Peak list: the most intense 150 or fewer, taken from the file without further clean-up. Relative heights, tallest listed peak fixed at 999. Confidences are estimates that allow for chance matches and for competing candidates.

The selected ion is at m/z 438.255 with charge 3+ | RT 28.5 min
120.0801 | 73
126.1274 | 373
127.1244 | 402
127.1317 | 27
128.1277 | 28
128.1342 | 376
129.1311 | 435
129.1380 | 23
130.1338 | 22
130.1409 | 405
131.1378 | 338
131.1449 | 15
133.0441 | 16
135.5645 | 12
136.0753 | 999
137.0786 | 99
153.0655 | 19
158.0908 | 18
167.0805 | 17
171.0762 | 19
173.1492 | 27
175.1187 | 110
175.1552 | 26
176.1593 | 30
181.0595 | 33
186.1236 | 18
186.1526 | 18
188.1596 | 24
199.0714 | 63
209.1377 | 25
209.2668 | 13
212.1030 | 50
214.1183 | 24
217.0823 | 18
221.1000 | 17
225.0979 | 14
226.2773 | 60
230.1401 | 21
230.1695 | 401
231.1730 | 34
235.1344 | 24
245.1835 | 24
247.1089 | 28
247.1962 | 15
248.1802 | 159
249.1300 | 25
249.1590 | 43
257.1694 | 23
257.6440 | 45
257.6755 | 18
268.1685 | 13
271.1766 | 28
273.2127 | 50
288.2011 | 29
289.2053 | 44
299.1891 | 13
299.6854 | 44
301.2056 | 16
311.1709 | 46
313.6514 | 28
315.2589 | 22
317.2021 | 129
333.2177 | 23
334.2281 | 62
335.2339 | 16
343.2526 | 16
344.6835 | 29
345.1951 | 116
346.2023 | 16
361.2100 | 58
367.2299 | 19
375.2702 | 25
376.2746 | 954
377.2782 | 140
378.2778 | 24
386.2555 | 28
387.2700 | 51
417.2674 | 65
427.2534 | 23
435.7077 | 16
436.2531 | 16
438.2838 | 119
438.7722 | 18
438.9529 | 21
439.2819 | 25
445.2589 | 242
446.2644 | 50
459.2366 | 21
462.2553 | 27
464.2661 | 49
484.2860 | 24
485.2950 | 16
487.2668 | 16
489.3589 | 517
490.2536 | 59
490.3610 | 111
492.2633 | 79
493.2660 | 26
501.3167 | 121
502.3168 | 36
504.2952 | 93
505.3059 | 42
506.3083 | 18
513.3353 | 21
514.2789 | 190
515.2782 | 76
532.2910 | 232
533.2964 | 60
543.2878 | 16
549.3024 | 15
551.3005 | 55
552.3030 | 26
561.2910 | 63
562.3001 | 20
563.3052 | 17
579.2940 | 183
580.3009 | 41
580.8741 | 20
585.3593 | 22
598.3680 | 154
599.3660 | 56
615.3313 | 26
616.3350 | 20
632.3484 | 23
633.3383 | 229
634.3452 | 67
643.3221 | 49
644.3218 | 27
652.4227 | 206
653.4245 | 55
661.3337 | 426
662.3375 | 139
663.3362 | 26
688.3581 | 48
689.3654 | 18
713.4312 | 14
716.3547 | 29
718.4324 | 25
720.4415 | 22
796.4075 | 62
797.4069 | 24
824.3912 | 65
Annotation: y1 (376.2746), y2 (489.3589), y2(2+) (245.1835), y3 (652.4227), b1 (317.2021), b2 (445.2589), b3 (532.2910), b4 (661.3337), b5 (824.3912), b2-H2O (427.2534), b3-H2O (514.2789), b4-H2O (643.3221), a1 (289.2053), a2 (417.2674), a3 (504.2952), a4 (633.3383), a5 (796.4075), internal SE-H2O (199.0714), internal SE (217.0823), imm. Y (136.0753), tag ion (230.1695), tag reporter (126.1274), tag reporter (127.1244), tag reporter (127.1317), tag reporter (128.1277), tag reporter (128.1342), tag reporter (129.1311), tag reporter (129.1380), tag reporter (130.1338), tag reporter (130.1409), tag reporter (131.1378), tag reporter (131.1449), imm. Y 13C (137.0786), tag ion 13C (231.1730), y1 13C (377.2782), y1 13C2 (378.2778), b2 13C (446.2644), y2 13C (490.3610), b3-H2O 13C (515.2782), b3 13C (533.2964), a4 13C (634.3452), b4-H2O 13C (644.3218), y3 13C (653.4245), b4 13C (662.3375), b4 13C2 (663.3362), a5 13C (797.4069)
Peptide call: (+229.16)-SQSEYLK(+229.16)
Confidence: 95%
Competing matches: n/a
Elemental formula: C53[13C]8H99N11[15N]2O18; Calculated mass: 1311.7440 Da; Explained intensity: 71%; Cleavages seen: 6 of 6; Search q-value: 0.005; Neutral mass: 1311.743 Da; Residues whose order the peaks leave open: none

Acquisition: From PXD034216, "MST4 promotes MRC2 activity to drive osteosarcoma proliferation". Source organism: Homo sapiens. Sample conditions: strain: SaOS-2; material: osteosarcoma cells; tmt mix: MST4 overexpression and empty vector control, three replicates each. Digestion enzyme: trypsin. These are HCD spectra acquired on Orbitrap Fusion.